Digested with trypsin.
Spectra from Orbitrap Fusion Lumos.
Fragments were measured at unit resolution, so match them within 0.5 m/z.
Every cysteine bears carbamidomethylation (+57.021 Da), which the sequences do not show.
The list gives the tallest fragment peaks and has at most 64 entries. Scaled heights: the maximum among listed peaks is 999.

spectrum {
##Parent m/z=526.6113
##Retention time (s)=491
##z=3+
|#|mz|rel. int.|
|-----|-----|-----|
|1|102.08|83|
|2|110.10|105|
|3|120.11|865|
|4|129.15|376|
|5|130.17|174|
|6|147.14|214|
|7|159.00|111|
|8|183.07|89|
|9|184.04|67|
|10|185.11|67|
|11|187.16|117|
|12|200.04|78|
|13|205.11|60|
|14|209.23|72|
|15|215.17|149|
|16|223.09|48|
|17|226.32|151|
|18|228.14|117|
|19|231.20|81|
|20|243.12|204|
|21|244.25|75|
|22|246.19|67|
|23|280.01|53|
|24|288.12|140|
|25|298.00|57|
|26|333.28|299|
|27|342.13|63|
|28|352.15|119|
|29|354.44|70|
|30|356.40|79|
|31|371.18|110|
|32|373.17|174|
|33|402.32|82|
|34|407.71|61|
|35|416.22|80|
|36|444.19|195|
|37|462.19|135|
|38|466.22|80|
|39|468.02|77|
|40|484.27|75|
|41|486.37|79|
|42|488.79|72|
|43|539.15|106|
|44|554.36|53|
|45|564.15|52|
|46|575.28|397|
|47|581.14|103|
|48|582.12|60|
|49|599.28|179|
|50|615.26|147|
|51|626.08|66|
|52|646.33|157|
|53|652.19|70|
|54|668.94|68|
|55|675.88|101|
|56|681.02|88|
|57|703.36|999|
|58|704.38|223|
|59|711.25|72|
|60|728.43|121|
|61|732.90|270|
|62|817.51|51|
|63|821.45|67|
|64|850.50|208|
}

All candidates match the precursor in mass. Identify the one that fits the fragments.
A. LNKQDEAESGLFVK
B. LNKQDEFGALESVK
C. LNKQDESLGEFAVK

(B)
Series b and y, matched ions: 11 for A, 19 for B and 13 for C.

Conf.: very high
Matched peaks:
y1: 147.14
y2: 246.19
y3: 333.28
y4: 462.19
y5: 575.28
y5(2+): 288.12
y6: 646.33
y7: 703.36
y7(2+): 352.15
y8: 850.50
y12(2+): 675.88
y13(2+): 732.90
b2: 228.14
b4: 484.27
b4(2+): 243.12
b5: 599.28
b6: 728.43
y1-H2O: 129.15
y4-H2O: 444.19
b4-H2O: 466.22
b6-NH3: 711.25
a2: 200.04
Imm-F: 120.11
y7 13C: 704.38